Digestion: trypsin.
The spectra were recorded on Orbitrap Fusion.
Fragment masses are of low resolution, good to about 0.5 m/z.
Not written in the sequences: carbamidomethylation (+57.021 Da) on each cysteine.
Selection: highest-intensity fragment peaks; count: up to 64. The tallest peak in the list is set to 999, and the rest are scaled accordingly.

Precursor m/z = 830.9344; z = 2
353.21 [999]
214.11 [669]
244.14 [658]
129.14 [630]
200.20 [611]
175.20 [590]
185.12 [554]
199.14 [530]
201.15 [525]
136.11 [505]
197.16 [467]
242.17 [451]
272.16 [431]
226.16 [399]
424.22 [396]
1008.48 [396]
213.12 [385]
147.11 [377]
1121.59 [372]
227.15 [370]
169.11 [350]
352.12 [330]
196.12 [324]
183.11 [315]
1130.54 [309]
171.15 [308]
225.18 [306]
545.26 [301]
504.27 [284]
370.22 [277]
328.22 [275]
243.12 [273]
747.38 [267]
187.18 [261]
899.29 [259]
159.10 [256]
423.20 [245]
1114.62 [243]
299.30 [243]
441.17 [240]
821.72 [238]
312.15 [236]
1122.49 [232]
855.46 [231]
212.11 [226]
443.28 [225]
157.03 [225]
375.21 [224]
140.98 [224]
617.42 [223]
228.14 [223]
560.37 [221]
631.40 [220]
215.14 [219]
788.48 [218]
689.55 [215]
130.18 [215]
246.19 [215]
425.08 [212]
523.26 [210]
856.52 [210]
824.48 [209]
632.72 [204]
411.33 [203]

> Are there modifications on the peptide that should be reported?
The answer is no.

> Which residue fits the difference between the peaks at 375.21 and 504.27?
The distance between the peaks is 129.06, which fits the residue mass of glutamate (E), 129.04.

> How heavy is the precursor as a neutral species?
It comes to 1659.854 Da, via (m/z − 1.00728) × 2.

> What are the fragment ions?
147.11 = y1 +K, 244.14 = y2 +P, 375.21 = y3 +M, 504.27 = y4 +E, 617.42 = y5 +L, 1008.48 = y8 +FDE, 1121.59 = y9 +L, 242.17 = b2 +QL, 370.22 = b3 +Q, 441.17 = b4 +A, 129.14 = y1-H2O, 226.16 = y2-H2O, 225.18 = b2-NH3, 352.12 = b3-H2O, 353.21 = b3-NH3, 423.20 = b4-H2O, 424.22 = b4-NH3, 523.26 = b5-NH3, 214.11 = a2, 1122.49 = y9 M+1

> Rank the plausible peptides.
- QLQAVLFDELEMPK - very strong

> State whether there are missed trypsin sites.
Zero.

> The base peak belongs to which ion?
The peak at m/z 353.21 is b3-NH3: the first 3 residues (QLQ), charge 1+ after loss of ammonia.

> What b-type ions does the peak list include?
b2, b3 and b4.

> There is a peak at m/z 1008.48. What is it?
At m/z 1008.48: y8, corresponding to the last 8 residues (FDELEMPK), charge 1+.